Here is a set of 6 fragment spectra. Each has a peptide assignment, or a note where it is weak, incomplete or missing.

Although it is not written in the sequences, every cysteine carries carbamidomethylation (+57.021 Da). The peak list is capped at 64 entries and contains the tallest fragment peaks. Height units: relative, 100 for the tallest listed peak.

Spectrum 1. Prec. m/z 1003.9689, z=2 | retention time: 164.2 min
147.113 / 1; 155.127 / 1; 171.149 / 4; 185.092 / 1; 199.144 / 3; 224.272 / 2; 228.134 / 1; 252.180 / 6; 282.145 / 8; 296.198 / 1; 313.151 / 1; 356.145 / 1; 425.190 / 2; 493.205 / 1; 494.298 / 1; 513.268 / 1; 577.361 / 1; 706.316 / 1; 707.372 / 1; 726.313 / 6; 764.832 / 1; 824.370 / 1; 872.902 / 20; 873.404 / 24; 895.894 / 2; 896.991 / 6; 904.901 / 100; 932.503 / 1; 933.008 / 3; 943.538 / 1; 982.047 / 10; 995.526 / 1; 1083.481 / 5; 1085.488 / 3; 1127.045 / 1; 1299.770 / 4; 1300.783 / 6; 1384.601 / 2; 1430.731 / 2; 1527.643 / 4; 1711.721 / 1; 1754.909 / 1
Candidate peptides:
  VVPPSPMTDPTMLTDMM[Oxidation]K: about even, 45%
  VVPPSPMTDPTMLTDM[Oxidation]MK: about even, 40%
Neutral mass: 2005.923 Da
What each peak is (first sequence):
147.113 / 1 [y1]; 155.127 / 1 [none]; 171.149 / 4 [a2]; 185.092 / 1 [internal PS]; 199.144 / 3 [b2]; 224.272 / 2 [none]; 228.134 / 1 [none]; 252.180 / 6 [none]; 282.145 / 8 [internal PPS]; 296.198 / 1 [b3]; 313.151 / 1 [none]; 356.145 / 1 [none]; 425.190 / 2 [y3]; 493.205 / 1 [none]; 494.298 / 1 [none]; 513.268 / 1 [none]; 577.361 / 1 [none]; 706.316 / 1 [none]; 707.372 / 1 [none]; 726.313 / 6 [none]; 764.832 / 1 [none]; 824.370 / 1 [none]; 872.902 / 20 [y16-64^2]; 873.404 / 24 [y16-64^2+i]; 895.894 / 2 [y16-18^2]; 896.991 / 6 [none]; 904.901 / 100 [y16^2]; 932.503 / 1 [none]; 933.008 / 3 [none]; 943.538 / 1 [none]; 982.047 / 10 [none]; 995.526 / 1 [none]; 1083.481 / 5 [y9]; 1085.488 / 3 [none]; 1127.045 / 1 [none]; 1299.770 / 4 [none]; 1300.783 / 6 [none]; 1384.601 / 2 [none]; 1430.731 / 2 [none]; 1527.643 / 4 [y13]; 1711.721 / 1 [y15]; 1754.909 / 1 [none]

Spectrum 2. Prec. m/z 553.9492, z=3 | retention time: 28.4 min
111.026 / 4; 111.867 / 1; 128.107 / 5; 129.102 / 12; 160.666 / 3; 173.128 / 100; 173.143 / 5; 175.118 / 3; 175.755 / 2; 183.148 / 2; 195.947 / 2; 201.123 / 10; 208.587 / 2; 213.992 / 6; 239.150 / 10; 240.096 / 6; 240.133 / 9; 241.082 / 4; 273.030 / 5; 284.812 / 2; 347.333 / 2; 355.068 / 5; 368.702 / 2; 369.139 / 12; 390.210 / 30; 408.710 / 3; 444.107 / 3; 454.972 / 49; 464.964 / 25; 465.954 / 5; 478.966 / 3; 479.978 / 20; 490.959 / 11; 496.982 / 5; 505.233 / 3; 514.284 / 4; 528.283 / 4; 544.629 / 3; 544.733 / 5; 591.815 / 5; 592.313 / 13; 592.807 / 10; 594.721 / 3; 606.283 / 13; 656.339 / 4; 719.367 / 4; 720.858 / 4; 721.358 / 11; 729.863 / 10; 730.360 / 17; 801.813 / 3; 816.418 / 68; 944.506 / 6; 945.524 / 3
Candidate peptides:
  SIEEQQKPLTDSQR at M+1: highly likely, 90%
Mods: none
Elemental formula: C68H115N21O27
Monoisotopic mass: 1657.8271 Da
Intensity explained: 54%
Neutral mass: 1658.826 Da (M+1 peak)
What each peak is:
111.026 / 4 [none]; 111.867 / 1 [none]; 128.107 / 5 [none]; 129.102 / 12 [none]; 160.666 / 3 [none]; 173.128 / 100 [a2]; 173.143 / 5 [none]; 175.118 / 3 [y1]; 175.755 / 2 [none]; 183.148 / 2 [none]; 195.947 / 2 [none]; 201.123 / 10 [b2]; 208.587 / 2 [none]; 213.992 / 6 [none]; 239.150 / 10 [none]; 240.096 / 6 [none]; 240.133 / 9 [none]; 241.082 / 4 [none]; 273.030 / 5 [none]; 284.812 / 2 [none]; 347.333 / 2 [none]; 355.068 / 5 [none]; 368.702 / 2 [none]; 369.139 / 12 [none]; 390.210 / 30 [y3]; 408.710 / 3 [y7^2]; 444.107 / 3 [none]; 454.972 / 49 [none]; 464.964 / 25 [none]; 465.954 / 5 [none]; 478.966 / 3 [none]; 479.978 / 20 [none]; 490.959 / 11 [none]; 496.982 / 5 [none]; 505.233 / 3 [y4]; 514.284 / 4 [none]; 528.283 / 4 [y9-17^2]; 544.629 / 3 [none]; 544.733 / 5 [none]; 591.815 / 5 [y10-18^2]; 592.313 / 13 [y10-17^2]; 592.807 / 10 [none]; 594.721 / 3 [none]; 606.283 / 13 [y5]; 656.339 / 4 [y11-18^2]; 719.367 / 4 [y6]; 720.858 / 4 [y12-18^2]; 721.358 / 11 [y12-17^2]; 729.863 / 10 [y12^2]; 730.360 / 17 [y12^2+i]; 801.813 / 3 [none]; 816.418 / 68 [y7]; 944.506 / 6 [y8]; 945.524 / 3 [none]

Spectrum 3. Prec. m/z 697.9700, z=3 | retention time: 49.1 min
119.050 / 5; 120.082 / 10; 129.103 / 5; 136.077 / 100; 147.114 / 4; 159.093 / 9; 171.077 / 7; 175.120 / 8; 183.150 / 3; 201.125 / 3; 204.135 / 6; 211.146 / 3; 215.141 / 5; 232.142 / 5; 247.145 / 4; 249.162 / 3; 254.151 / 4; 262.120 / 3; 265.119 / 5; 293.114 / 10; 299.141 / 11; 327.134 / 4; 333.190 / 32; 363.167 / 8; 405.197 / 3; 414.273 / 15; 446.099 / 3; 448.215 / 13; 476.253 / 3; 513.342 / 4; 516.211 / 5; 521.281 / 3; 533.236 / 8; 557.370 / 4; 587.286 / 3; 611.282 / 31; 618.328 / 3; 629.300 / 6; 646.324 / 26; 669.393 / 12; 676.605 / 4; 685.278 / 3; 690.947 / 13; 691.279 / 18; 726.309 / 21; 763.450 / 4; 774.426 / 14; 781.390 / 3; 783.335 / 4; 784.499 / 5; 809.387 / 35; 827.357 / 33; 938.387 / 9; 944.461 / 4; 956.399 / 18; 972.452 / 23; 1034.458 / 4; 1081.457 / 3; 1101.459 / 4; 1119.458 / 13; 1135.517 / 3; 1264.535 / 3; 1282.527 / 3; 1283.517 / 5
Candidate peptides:
  [Acetyl]-ETFNLYYYETDYDTGR: almost certain, 99%
Mods: acetylation on the N-terminus
Elemental formula: C95H126N20O34
Monoisotopic mass: 2090.8745 Da
Intensity explained: 55%
Neutral mass: 2090.888 Da
What each peak is:
119.050 / 5 [none]; 120.082 / 10 [immonium F]; 129.103 / 5 [none]; 136.077 / 100 [immonium Y]; 147.114 / 4 [none]; 159.093 / 9 [none]; 171.077 / 7 [none]; 175.120 / 8 [y1]; 183.150 / 3 [none]; 201.125 / 3 [none]; 204.135 / 6 [none]; 211.146 / 3 [none]; 215.141 / 5 [none]; 232.142 / 5 [y2]; 247.145 / 4 [none]; 249.162 / 3 [none]; 254.151 / 4 [none]; 262.120 / 3 [internal FN]; 265.119 / 5 [internal YE-28]; 293.114 / 10 [internal YE]; 299.141 / 11 [internal YY-28]; 327.134 / 4 [internal YY]; 333.190 / 32 [y3]; 363.167 / 8 [internal TFN]; 405.197 / 3 [none]; 414.273 / 15 [none]; 446.099 / 3 [none]; 448.215 / 13 [y4]; 476.253 / 3 [internal TFNL]; 513.342 / 4 [none]; 516.211 / 5 [b4-18]; 521.281 / 3 [none]; 533.236 / 8 [none]; 557.370 / 4 [none]; 587.286 / 3 [none]; 611.282 / 31 [y5]; 618.328 / 3 [none]; 629.300 / 6 [b5-18]; 646.324 / 26 [none]; 669.393 / 12 [none]; 676.605 / 4 [none]; 685.278 / 3 [none]; 690.947 / 13 [none]; 691.279 / 18 [none]; 726.309 / 21 [y6]; 763.450 / 4 [none]; 774.426 / 14 [none]; 781.390 / 3 [none]; 783.335 / 4 [none]; 784.499 / 5 [none]; 809.387 / 35 [none]; 827.357 / 33 [y7]; 938.387 / 9 [y8-18]; 944.461 / 4 [none]; 956.399 / 18 [y8]; 972.452 / 23 [none]; 1034.458 / 4 [none]; 1081.457 / 3 [none]; 1101.459 / 4 [y9-18]; 1119.458 / 13 [y9]; 1135.517 / 3 [none]; 1264.535 / 3 [none]; 1282.527 / 3 [y10]; 1283.517 / 5 [none]

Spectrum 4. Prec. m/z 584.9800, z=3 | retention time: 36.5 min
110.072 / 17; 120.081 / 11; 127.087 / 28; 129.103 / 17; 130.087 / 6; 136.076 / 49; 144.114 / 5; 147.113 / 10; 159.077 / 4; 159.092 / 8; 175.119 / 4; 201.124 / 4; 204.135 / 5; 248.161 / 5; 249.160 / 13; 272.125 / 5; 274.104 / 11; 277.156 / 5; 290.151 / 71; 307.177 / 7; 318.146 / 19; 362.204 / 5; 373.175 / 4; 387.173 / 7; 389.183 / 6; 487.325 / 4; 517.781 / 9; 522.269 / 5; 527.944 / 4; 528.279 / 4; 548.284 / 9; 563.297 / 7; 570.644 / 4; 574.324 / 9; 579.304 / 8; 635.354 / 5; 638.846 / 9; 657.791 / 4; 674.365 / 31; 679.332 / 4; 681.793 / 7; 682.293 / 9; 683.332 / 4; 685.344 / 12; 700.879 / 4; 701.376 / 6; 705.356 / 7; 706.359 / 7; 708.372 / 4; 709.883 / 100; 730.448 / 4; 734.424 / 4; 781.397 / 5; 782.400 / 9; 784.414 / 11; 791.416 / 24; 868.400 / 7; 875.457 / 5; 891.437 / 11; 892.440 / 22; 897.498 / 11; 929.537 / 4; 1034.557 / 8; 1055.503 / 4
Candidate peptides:
  [Carbamyl]-KYAAELHLVHWNTK: almost certain, 98%
Mods: carbamylation on the N-terminus
Elemental formula: C81H121N23O21
Monoisotopic mass: 1751.9107 Da
Intensity explained: 57%
Neutral mass: 1751.918 Da
What each peak is:
110.072 / 17 [immonium H]; 120.081 / 11 [none]; 127.087 / 28 [none]; 129.103 / 17 [y1-18]; 130.087 / 6 [y1-17]; 136.076 / 49 [immonium Y]; 144.114 / 5 [a1]; 147.113 / 10 [y1]; 159.077 / 4 [none]; 159.092 / 8 [immonium W]; 175.119 / 4 [none]; 201.124 / 4 [none]; 204.135 / 5 [none]; 248.161 / 5 [y2]; 249.160 / 13 [none]; 272.125 / 5 [internal AAE]; 274.104 / 11 [none]; 277.156 / 5 [none]; 290.151 / 71 [none]; 307.177 / 7 [a2]; 318.146 / 19 [b2-17]; 362.204 / 5 [y3]; 373.175 / 4 [none]; 387.173 / 7 [none]; 389.183 / 6 [b3-17]; 487.325 / 4 [none]; 517.781 / 9 [y8^2]; 522.269 / 5 [none]; 527.944 / 4 [y13^3]; 528.279 / 4 [y13^3+i]; 548.284 / 9 [y4]; 563.297 / 7 [none]; 570.644 / 4 [none]; 574.324 / 9 [y9^2]; 579.304 / 8 [precursor-17^3]; 635.354 / 5 [none]; 638.846 / 9 [y10^2]; 657.791 / 4 [none]; 674.365 / 31 [y11^2]; 679.332 / 4 [none]; 681.793 / 7 [none]; 682.293 / 9 [none]; 683.332 / 4 [none]; 685.344 / 12 [y5]; 700.879 / 4 [y12-18^2]; 701.376 / 6 [y12-18^2+i]; 705.356 / 7 [none]; 706.359 / 7 [none]; 708.372 / 4 [none]; 709.883 / 100 [y12^2]; 730.448 / 4 [none]; 734.424 / 4 [none]; 781.397 / 5 [none]; 782.400 / 9 [none]; 784.414 / 11 [y6]; 791.416 / 24 [y13^2]; 868.400 / 7 [none]; 875.457 / 5 [none]; 891.437 / 11 [none]; 892.440 / 22 [none]; 897.498 / 11 [y7]; 929.537 / 4 [none]; 1034.557 / 8 [y8]; 1055.503 / 4 [none]

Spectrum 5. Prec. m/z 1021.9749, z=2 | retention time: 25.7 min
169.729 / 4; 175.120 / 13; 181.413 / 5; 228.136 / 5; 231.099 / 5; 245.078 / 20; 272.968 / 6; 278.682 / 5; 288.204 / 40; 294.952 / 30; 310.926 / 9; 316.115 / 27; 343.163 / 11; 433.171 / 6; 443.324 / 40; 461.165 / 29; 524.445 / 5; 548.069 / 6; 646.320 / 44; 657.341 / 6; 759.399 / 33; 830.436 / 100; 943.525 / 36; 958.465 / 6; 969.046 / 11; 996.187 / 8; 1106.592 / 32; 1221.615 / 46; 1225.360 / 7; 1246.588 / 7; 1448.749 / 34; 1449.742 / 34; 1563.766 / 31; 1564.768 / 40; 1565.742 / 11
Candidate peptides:
  Q[Deamidated]DAYDGK[Carbamyl]DYIALNEDLR: highly likely, 90%
Mods: deamidation on Q1 and carbamylation on K7
Elemental formula: C87H131N23O34
Monoisotopic mass: 2041.9229 Da
Intensity explained: 66%
Neutral mass: 2041.935 Da
What each peak is:
169.729 / 4 [none]; 175.120 / 13 [y1]; 181.413 / 5 [none]; 228.136 / 5 [internal LN]; 231.099 / 5 [none]; 245.078 / 20 [b2]; 272.968 / 6 [none]; 278.682 / 5 [none]; 288.204 / 40 [y2]; 294.952 / 30 [none]; 310.926 / 9 [none]; 316.115 / 27 [b3]; 343.163 / 11 [none]; 433.171 / 6 [none]; 443.324 / 40 [none]; 461.165 / 29 [b4-18]; 524.445 / 5 [none]; 548.069 / 6 [none]; 646.320 / 44 [y5]; 657.341 / 6 [none]; 759.399 / 33 [y6]; 830.436 / 100 [y7]; 943.525 / 36 [y8]; 958.465 / 6 [none]; 969.046 / 11 [none]; 996.187 / 8 [none]; 1106.592 / 32 [y9]; 1221.615 / 46 [y10]; 1225.360 / 7 [none]; 1246.588 / 7 [none]; 1448.749 / 34 [none]; 1449.742 / 34 [y12]; 1563.766 / 31 [none]; 1564.768 / 40 [y13]; 1565.742 / 11 [none]

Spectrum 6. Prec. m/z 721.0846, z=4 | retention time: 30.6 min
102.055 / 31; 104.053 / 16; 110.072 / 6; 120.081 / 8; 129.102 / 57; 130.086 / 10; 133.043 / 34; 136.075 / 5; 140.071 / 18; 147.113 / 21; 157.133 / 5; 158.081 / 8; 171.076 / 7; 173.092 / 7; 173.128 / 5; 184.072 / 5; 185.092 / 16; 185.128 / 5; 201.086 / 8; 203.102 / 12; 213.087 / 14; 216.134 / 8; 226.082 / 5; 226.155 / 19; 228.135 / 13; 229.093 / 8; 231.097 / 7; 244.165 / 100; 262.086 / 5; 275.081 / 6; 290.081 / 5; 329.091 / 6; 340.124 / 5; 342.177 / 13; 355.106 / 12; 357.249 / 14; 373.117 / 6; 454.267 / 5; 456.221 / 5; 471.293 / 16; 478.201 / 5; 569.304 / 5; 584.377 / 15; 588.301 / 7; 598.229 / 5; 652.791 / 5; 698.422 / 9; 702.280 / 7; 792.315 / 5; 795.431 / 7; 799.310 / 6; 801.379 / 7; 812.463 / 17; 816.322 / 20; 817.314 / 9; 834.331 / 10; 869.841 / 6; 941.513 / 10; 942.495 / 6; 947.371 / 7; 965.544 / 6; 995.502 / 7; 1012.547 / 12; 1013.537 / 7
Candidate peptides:
  ETCNKSNMCESSKEALAENNLNLPK: highly likely, 90%
Mods: only the fixed ones
Elemental formula: C115H193N35O45S3
Monoisotopic mass: 2880.3052 Da
Intensity explained: 78%
Neutral mass: 2880.309 Da
What each peak is:
102.055 / 31 [a1]; 104.053 / 16 [immonium M]; 110.072 / 6 [none]; 120.081 / 8 [none]; 129.102 / 57 [y1-18]; 130.086 / 10 [y1-17]; 133.043 / 34 [immonium C(cam)]; 136.075 / 5 [none]; 140.071 / 18 [none]; 147.113 / 21 [y1]; 157.133 / 5 [internal AL-28]; 158.081 / 8 [none]; 171.076 / 7 [none]; 173.092 / 7 [internal EA-28]; 173.128 / 5 [none]; 184.072 / 5 [none]; 185.092 / 16 [none]; 185.128 / 5 [internal AL]; 201.086 / 8 [internal EA]; 203.102 / 12 [a2]; 213.087 / 14 [b2-18]; 216.134 / 8 [internal KS]; 226.082 / 5 [none]; 226.155 / 19 [y2-18]; 228.135 / 13 [internal NL]; 229.093 / 8 [internal NN]; 231.097 / 7 [b2]; 244.165 / 100 [y2]; 262.086 / 5 [internal TC]; 275.081 / 6 [internal CN]; 290.081 / 5 [internal CE]; 329.091 / 6 [none]; 340.124 / 5 [none]; 342.177 / 13 [internal NNL]; 355.106 / 12 [none]; 357.249 / 14 [y3]; 373.117 / 6 [b3-18]; 454.267 / 5 [y4-17]; 456.221 / 5 [internal NNLN]; 471.293 / 16 [y4]; 478.201 / 5 [none]; 569.304 / 5 [none]; 584.377 / 15 [y5]; 588.301 / 7 [none]; 598.229 / 5 [none]; 652.791 / 5 [none]; 698.422 / 9 [y6]; 702.280 / 7 [b6-18]; 792.315 / 5 [none]; 795.431 / 7 [y7-17]; 799.310 / 6 [none]; 801.379 / 7 [none]; 812.463 / 17 [y7]; 816.322 / 20 [b7-18]; 817.314 / 9 [b7-17]; 834.331 / 10 [b7]; 869.841 / 6 [b15-18^2]; 941.513 / 10 [y8]; 942.495 / 6 [none]; 947.371 / 7 [b8-18]; 965.544 / 6 [none]; 995.502 / 7 [y9-17]; 1012.547 / 12 [y9]; 1013.537 / 7 [none]

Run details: Species: Homo sapiens. The proteins were cleaved with trypsin. The data were collected using HCD fragmentation.